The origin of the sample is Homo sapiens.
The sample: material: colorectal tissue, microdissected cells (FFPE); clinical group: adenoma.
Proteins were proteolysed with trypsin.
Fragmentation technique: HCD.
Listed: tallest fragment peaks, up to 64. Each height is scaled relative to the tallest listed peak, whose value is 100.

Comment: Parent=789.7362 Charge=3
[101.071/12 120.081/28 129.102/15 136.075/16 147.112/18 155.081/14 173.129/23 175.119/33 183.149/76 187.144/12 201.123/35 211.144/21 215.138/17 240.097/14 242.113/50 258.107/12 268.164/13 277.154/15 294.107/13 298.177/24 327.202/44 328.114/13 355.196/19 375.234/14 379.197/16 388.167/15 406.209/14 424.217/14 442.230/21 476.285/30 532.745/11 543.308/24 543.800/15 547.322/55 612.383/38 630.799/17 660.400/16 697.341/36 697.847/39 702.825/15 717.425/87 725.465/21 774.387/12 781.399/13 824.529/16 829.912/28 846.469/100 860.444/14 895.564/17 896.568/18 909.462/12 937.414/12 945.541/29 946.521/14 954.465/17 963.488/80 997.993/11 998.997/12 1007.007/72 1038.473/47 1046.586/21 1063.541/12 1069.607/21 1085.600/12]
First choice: SGPISPGIHSC[Carbamidomethyl]DLTVEGLATVTR
Match probability: 99%
PTMs: carbamidomethylation on C11 | Formula: C100H167N29O35S | Calculated mass: 2366.1900 Da | Precursor mass error: -1.4 ppm | Share of listed intensity explained: 61% | Bond coverage: 13 of 22 | Protein match: tRNA-specific adenosine deaminase 1 (ADAT1, Q9BUB4) | Residues: 223-245 | Neutral mass: 2366.187 Da | Residues whose order the peaks leave open: S1-P3, P6-I8, H9-L13, V21-T22
What each peak is: internal GP = 155.081; internal IS-CO = 173.129; y1 = 175.119; internal PI-CO = 183.149; internal LT-CO = 187.144; internal IS = 201.123; internal PI = 211.144; internal LT = 215.138; b3 = 242.113; internal GPI = 268.164; internal PIS = 298.177; a4 = 327.202; b4 = 355.196; y3 = 375.234; b5-H2O = 424.217; b5 = 442.230; y4 = 476.285; y5 = 547.322; y6 = 660.400; b14-H2O²⁺ = 702.825; y7 = 717.425; y15²⁺ = 829.912; y8 = 846.469; y9 = 945.541; y18²⁺ = 963.488; y19-H2O²⁺ = 997.993; y19²⁺ = 1007.007; y10 = 1046.586; y20²⁺ = 1063.541